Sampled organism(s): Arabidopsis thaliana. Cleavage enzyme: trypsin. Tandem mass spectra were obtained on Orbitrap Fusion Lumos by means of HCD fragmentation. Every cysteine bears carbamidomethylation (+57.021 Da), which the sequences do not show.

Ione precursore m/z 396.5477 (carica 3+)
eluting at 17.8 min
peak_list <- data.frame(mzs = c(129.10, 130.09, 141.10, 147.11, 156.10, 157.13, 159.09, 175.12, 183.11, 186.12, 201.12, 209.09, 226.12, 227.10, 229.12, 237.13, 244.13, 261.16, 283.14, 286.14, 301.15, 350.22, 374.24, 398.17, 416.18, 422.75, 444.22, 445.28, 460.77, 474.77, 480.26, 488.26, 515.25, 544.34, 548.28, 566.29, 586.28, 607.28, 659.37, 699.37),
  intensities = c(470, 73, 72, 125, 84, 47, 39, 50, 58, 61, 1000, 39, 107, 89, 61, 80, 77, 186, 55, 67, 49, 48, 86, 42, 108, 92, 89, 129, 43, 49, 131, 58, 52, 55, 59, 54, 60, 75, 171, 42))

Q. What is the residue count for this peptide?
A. It contains 11 residues.

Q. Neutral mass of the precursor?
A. The m/z less the proton mass (1.00728), all multiplied by 3, is 1186.621 Da.

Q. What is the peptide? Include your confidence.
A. {"DIDGKDVALNK": 0.99}

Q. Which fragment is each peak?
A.
* 129.10 = y1-H2O
* 130.09 = y1-NH3
* 147.11 = y1
* 186.12 = internal-GK
* 201.12 = a2
* 229.12 = b2
* 244.13 = y2-NH3
* 261.16 = y2
* 286.14 = internal-IDG
* 301.15 = internal-DGK
* 374.24 = y3
* 416.18 = internal-DGKD
* 422.75 = y8++
* 445.28 = y4
* 480.26 = y9++
* 544.34 = y5
* 659.37 = y6

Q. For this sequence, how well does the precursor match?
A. The calculated value is m/z 396.5471, and the resulting error is +1.6 ppm.

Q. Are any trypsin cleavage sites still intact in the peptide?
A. 1 skipped, after K5.

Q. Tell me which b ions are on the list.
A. b2.

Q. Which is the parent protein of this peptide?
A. Phospholipid hydroperoxide glutathione peroxidase 1, chloroplastic (GPX1, P52032), residues 86 to 96 (not unique: other genes encoding it, 1).